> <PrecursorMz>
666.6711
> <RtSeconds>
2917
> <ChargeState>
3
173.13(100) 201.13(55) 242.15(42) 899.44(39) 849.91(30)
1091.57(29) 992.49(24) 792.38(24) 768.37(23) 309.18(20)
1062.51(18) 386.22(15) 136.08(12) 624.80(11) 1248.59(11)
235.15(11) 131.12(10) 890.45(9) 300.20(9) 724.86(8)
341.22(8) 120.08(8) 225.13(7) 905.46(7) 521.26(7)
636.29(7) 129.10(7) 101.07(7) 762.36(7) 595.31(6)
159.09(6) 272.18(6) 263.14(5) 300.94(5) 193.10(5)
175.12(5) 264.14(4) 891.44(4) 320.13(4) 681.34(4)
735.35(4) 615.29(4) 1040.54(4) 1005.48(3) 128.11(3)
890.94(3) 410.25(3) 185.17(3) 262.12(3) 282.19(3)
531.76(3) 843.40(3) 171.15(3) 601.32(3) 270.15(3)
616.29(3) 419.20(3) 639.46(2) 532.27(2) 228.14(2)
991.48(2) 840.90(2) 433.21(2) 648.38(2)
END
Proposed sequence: TVVYSSLWGDKFNDNPR
Confidence: confident
Chemical formula: C90H132N24O28
Calculated monoisotopic mass: 1996.9643 Da
Intensity explained: 61%
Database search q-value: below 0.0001
Measured neutral mass: 1996.991 Da
Residues the ladder does not order: T1-V2, N13-D14
Matched peaks:
173.13: a2
201.13: b2
899.44: y15++
849.91: y14++
768.37: y13++
1062.51: y9
386.22: y3
136.08: imm Y
624.80: y10++
1248.59: y10
235.15: internal VY-CO
890.45: y7
300.20: b3
724.86: y12++
120.08: imm F
762.36: y6
159.09: imm W
272.18: y2
263.14: internal VY
175.12: y1
891.44: y15-NH3++ isotope
681.34: y11++
615.29: y5
1005.48: y8
890.94: y15-NH3++
262.12: internal FN
282.19: b3-H2O
531.76: y9++
616.29: y10-NH3++
840.90: y14-H2O++
Probably co-isolated: LQVSLGVDTGMGR [z=2] - b2 242.15, b3 341.22, y5 521.26, y6 636.29, y7 735.35, y8 792.38, y9 905.46, y10 992.49, y11 1091.57

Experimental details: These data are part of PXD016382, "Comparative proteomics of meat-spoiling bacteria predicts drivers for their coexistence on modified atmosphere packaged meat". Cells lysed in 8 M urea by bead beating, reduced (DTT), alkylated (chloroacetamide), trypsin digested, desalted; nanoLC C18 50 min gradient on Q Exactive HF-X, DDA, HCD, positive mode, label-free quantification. Experimental condition: material: bacterial cells; medium: meat simulation medium; time: exponential growth phase. The protease here was trypsin. Precursors were fragmented using HCD; instrument: Q Exactive HF-X.